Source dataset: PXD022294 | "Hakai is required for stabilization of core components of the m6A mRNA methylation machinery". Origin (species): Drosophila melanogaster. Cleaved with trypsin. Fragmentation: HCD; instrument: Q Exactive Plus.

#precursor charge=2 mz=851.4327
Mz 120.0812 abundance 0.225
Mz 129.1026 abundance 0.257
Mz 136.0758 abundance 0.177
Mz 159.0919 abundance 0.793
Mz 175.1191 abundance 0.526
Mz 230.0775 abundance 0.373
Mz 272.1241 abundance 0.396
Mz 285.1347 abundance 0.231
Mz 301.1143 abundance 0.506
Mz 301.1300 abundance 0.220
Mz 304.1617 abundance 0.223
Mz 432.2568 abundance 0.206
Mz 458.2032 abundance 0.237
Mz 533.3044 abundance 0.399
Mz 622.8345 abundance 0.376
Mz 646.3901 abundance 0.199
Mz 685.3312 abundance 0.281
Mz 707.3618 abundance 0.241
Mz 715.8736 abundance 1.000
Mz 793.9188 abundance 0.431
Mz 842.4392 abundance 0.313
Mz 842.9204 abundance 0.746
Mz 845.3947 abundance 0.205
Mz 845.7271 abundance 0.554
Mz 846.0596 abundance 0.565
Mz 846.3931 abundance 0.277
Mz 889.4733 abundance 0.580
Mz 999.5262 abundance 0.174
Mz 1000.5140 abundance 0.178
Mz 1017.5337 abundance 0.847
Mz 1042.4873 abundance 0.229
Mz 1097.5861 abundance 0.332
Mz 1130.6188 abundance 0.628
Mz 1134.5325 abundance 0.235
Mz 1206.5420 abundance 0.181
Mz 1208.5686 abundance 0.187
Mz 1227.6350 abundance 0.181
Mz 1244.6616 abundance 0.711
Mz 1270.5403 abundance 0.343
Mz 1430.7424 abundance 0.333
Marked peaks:
- y1, 175.1191
- y2, 304.1617
- y3, 432.2568
- y4, 533.3044
- y5, 646.3901
- y7, 889.4733
- y8, 1017.5337
- y9, 1130.6188
- y10, 1244.6616
- y10++, 622.8345
- y11, 1430.7424
- y11++, 715.8736
- y13++, 793.9188
- b3, 272.1241
- b4, 458.2032
- b6, 685.3312
- y8-H2O, 999.5262
- y8-NH3, 1000.5140
- y10-NH3, 1227.6350
- y11-NH3++, 707.3618
- precursor-NH3++, 842.9204
- int WN, 301.1300
- immonium W, 159.0919
Assignment: DGVWNLQNEITKER (99%)
Modifications: none
Chemical formula: C73H116N22O25
Explained intensity: 66%
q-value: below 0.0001
From protein: Pre-mRNA-processing-splicing factor 8 (Prp8, A1Z8U0)
Location: 1271-1284
Taxon: Drosophila melanogaster
Observed mass: 1700.851 Da
Residues whose order the peaks leave open: G2-V3, N8-E9